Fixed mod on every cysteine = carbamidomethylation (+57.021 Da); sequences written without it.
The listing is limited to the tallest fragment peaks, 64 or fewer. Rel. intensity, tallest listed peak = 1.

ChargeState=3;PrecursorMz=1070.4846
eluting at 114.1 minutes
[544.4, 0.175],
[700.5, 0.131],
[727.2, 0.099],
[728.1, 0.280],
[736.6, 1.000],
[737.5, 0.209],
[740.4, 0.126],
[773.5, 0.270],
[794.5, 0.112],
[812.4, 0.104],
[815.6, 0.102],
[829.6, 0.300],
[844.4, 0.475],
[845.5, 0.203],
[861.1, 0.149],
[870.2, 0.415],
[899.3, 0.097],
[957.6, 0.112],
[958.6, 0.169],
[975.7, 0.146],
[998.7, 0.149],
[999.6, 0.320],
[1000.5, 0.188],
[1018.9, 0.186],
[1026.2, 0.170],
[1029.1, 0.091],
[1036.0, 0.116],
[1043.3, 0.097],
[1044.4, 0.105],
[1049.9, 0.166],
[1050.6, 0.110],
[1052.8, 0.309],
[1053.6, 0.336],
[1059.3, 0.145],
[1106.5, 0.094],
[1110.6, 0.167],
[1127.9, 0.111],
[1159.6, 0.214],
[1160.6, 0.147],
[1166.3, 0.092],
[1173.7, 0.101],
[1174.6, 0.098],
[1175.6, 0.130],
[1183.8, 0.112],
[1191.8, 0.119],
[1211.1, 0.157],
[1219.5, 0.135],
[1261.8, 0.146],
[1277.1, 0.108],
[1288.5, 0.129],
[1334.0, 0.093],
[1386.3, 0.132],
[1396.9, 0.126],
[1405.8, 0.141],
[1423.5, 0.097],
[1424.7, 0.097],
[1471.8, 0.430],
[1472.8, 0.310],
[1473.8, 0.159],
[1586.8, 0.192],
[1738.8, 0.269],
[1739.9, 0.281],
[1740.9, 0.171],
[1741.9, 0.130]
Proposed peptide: LDREWEGLCTYEADPSNTDIANDAANIR
Confidence in the match: 0.90
Calculated mass: 3208.4367 Da | Explained intensity: 55% | Backbone bonds with an ion: 11 of 27 | Stretches of unproven order: L1-W5, E6-L8, Y11-A13, P15-N17, T18-D19, N22-D23, A24-R28
Fragment assignments:
m/z 544.4: y5
m/z 700.5: b5
m/z 736.6: y14^2
m/z 773.5: y7
m/z 812.4: b6-NH3 or b13^2
m/z 829.6: b6 or y16^2
m/z 844.4: y8
m/z 845.5: y8+i
m/z 861.1: b14-H2O^2
m/z 870.2: b14^2
m/z 957.6: y9
m/z 975.7: y18^2
m/z 999.6: b8
m/z 1000.5: b8+i
m/z 1018.9: b17^2
m/z 1026.2: y19^2
m/z 1159.6: b9
m/z 1160.6: b9+i
m/z 1173.7: y11
m/z 1183.8: b20^2
m/z 1405.8: b11-H2O
m/z 1471.8: y14
m/z 1472.8: y14+i
m/z 1586.8: y15
m/z 1738.8: b14
m/z 1739.9: b14+i

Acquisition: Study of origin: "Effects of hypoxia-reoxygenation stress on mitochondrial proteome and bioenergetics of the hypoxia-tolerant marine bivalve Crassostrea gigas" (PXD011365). The material is from Magallana gigas. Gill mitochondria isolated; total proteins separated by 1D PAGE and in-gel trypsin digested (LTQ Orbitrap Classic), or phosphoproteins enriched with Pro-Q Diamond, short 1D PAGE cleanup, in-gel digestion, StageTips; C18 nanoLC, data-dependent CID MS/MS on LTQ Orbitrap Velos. Conditions of this sample: material: gill mitochondria; extract: phosphoprotein-enriched mitochondrial proteins. Proteins were digested with trypsin. Fragmentation = CID. Fragment masses are of low resolution, good to about 0.5 m/z.